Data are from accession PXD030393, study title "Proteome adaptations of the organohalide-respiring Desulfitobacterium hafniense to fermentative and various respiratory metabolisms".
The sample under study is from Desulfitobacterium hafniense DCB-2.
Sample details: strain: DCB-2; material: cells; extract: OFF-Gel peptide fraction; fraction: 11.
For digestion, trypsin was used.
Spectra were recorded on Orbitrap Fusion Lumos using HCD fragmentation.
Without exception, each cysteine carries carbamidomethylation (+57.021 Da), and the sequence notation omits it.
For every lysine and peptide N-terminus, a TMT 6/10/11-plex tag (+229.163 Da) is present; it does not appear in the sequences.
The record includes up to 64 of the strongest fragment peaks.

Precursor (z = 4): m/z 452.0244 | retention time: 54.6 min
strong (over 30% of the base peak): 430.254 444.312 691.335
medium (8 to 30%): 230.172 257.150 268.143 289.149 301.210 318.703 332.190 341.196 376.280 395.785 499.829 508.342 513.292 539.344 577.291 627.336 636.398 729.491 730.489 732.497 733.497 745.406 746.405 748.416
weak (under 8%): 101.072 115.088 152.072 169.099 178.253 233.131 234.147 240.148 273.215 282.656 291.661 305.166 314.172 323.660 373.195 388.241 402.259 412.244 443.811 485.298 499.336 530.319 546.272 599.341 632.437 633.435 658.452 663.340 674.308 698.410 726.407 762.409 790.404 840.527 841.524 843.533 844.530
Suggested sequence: AEM(ox)NVQPGKK - 99%
Mods: oxidation on M3 | Formula: C70[13C]12H140N17[15N]3O22S | Theoretical neutral mass: 1804.0485 Da | Matched intensity: 54% | Backbone bonds with an ion: 8 of 9 | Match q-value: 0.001 | From protein: Valine--tRNA ligase (valS, B8FVG4) | Location: 741-750 | Order taken from the database: G8-K9
Fragment annotation: y1 376.28, y3 2+ 395.79, y4 2+ 444.31, y5 2+ 508.34, b1 301.21, b2 430.25, b3 577.29, b4 691.34, b5 790.40, y5-NH3 2+ 499.83, b2-H2O 412.24, b3-CH4SO 513.29, b4-CH4SO 627.34, b4-NH3 674.31, b5-CH4SO 726.41, a1 273.22, a2 402.26, a4 663.34, a5 762.41, imm(Q) 101.07, intact tag 230.17